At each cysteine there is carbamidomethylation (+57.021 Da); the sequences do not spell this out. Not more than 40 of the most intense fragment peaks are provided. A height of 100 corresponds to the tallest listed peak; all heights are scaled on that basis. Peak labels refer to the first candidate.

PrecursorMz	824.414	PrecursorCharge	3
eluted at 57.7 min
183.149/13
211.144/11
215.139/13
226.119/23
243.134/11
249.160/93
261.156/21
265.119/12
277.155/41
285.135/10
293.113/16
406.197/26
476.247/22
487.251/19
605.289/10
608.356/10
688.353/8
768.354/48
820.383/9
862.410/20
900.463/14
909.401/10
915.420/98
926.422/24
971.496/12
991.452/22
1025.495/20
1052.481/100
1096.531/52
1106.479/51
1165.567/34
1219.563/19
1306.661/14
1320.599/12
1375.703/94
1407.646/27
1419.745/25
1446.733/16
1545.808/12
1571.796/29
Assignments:
261.156	y2 +NK
476.247	y4 +SQ
605.289	y5 +E
768.354	y6 +Y
915.420	y7 +F
1052.481	y8 +H
1165.567	y9 +L
1375.703	y11 +PI
688.353	y11^2
1446.733	y12 +A
1545.808	y13 +V
277.155	b2 +LY
406.197	b3 +E
926.422	b7
1025.495	b8 +V
1096.531	b9 +A
1306.661	b11 +PI
1419.745	b12 +L
909.401	b7-17
249.160	a2
183.149	int PI-28
211.144	int PI
265.119	int YE-28
285.135	int HF
293.113	int YE
608.356	int PILHF
Candidates:
#1 LYEYDKNVAPILHFYESQNK - 99%
Modifications: none | Elemental formula: C115H167N27O34 | Calculated monoisotopic mass: 2470.2169 Da | Matched intensity: 75% | Cleavages seen: 12 of 19 | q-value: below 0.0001 | Source protein: Adenylate kinase 2 (Smp_061940, A0A3Q0KGQ7) | Protein positions: 191-210 | Measured neutral mass: 2470.220 Da | Residues the ladder does not order: L1-Y2, Y4-N7, P10-I11, S17-Q18, N19-K20
Probably co-isolated: LESTLDEMEENLAR (2+, m/z 825.39): b2 243.134, y7 862.410, y8 991.452, y9 1106.479, y10 1219.563, y12 1407.646

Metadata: The sample under study is from Schistosoma mansoni. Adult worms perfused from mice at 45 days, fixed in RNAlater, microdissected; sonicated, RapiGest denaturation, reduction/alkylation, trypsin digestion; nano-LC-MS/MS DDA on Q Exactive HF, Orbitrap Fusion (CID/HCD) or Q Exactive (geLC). The sample: material: esophageal fragment; time: adult, 45 days after mouse infection. Protein digestion was performed with trypsin.